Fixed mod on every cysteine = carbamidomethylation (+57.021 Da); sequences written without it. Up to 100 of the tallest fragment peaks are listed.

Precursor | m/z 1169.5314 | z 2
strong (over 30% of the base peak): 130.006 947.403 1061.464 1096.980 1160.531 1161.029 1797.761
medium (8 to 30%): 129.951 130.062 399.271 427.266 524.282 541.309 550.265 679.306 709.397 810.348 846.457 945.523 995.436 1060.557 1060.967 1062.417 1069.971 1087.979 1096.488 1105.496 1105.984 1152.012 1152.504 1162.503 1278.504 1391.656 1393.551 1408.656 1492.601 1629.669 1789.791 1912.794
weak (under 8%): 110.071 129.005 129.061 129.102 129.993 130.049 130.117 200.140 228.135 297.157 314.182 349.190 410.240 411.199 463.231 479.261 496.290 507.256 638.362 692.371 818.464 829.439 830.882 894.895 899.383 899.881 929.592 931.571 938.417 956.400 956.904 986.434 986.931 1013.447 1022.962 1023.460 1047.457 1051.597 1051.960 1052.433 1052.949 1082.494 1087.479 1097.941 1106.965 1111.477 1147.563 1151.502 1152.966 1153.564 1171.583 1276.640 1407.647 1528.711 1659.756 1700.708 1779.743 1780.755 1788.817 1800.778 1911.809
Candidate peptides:
1) KANINPAHVDSEDHMESNMAK: very strong
PTMs: none | Mass error: +0.2 ppm | Bonds covered: 20 of 20 | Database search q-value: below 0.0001 | Protein's organism: Bacteroides intestinalis | Precursor neutral mass: 2337.048 Da
Identified fragments: [(1161.029, "prec-17^2"), (1096.980, "y20-17^2"), (947.403, "y8"), (1061.464, "y19-17^2"), (1160.531, "prec-18^2"), (1797.761, "y16"), (1096.488, "b20^2"), (524.282, "b5-17"), (1060.557, "b10"), (1391.656, "b13"), (1060.967, "b19^2"), (1105.496, "y20^2"), (550.265, "y5"), (541.309, "b5"), (1278.504, "y11"), (945.523, "b9"), (846.457, "b8"), (1393.551, "y12"), (709.397, "b7"), (1492.601, "y13"), (995.436, "b18^2"), (679.306, "y6"), (427.266, "b4"), (1629.669, "y14"), (1062.417, "y9"), (1069.971, "y19^2"), (810.348, "y7"), (1087.979, "b20-17^2"), (399.271, "a4"), (463.231, "y4"), (1911.809, "y17"), (1528.711, "b14"), (899.881, "y16^2 isotope"), (1788.817, "b16"), (956.904, "y17^2 isotope"), (1052.433, "b19-17^2"), (986.931, "b18-17^2"), (1276.640, "b12"), (1659.756, "b15"), (349.190, "y3"), (410.240, "b4-17"), (899.383, "y16^2"), (894.895, "b16^2"), (986.434, "b18-18^2"), (956.400, "y17^2"), (1780.755, "y16-17"), (129.102, "y1-18"), (314.182, "b3"), (938.417, "b17^2"), (818.464, "a8"), (1147.563, "b11"), (1087.479, "b20-18^2"), (200.140, "b2"), (1700.708, "y15"), (638.362, "b6"), (297.157, "b3-17"), (110.071, "immonium H"), (228.135, "NI internal"), (1051.960, "b19-18^2"), (829.439, "b8-17"), (1779.743, "y16-18"), (692.371, "b7-17")]

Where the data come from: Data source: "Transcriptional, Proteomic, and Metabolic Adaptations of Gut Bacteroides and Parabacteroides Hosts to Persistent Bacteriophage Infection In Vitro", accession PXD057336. The proteins were cleaved with trypsin. Instrument used: Orbitrap Exploris 480. Fragmentation used: HCD.